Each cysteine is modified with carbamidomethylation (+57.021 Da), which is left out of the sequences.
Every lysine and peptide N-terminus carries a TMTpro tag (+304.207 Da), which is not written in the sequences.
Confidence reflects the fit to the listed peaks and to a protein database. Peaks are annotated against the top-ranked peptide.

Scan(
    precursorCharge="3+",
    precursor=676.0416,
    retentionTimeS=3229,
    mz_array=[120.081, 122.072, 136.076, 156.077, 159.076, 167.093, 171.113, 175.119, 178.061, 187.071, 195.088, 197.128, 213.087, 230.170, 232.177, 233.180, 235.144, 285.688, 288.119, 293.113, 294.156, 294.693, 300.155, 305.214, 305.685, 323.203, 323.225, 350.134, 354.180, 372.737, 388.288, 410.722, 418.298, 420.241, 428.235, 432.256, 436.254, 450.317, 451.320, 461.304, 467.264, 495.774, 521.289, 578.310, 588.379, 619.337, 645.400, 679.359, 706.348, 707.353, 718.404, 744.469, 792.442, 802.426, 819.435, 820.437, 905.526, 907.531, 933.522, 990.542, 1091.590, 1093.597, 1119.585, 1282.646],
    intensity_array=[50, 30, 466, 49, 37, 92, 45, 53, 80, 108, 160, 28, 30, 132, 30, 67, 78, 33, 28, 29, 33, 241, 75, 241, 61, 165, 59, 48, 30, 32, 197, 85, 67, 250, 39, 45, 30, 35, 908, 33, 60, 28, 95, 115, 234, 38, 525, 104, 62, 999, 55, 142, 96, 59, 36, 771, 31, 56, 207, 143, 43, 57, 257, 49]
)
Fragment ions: 451.320: y1, 588.379: y2, 294.693: y2++, 645.400: y3, 323.203: y3++, 744.469: y4, 372.737: y4++, 907.531: y5, 1093.597: y7, 420.241: b1, 521.289: b2, 578.310: b3, 707.353: b4, 820.437: b5, 933.522: b6, 990.542: b7, 1119.585: b8, 1282.646: b9, 802.426: b5-H2O, 679.359: a4, 792.442: a5, 905.526: a6, 1091.590: a8, 159.076: int. TG, 167.093: int. GH-CO, 171.113: int. LG, 187.071: int. GE, 195.088: int. GH, 288.119: int. TGE, 293.113: int. EY, 294.156: int. VGH, 300.155: int. GEL, 350.134: int. GEY, 136.076: imm(Y), 305.214: tag ion
First choice: DTGELLGEYVGHK - 99%
PTMs: only the fixed ones
Formula: C78[13C]14H146N18[15N]4O28
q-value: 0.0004
Measured neutral mass: 2025.103 Da
Residues whose order the peaks leave open: none

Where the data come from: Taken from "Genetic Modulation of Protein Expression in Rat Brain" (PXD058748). Derived from Rattus norvegicus. Recorded for this sample: material: whole brain. Digestion of the proteins employed trypsin. Instrument: Orbitrap Fusion (fragmentation by HCD).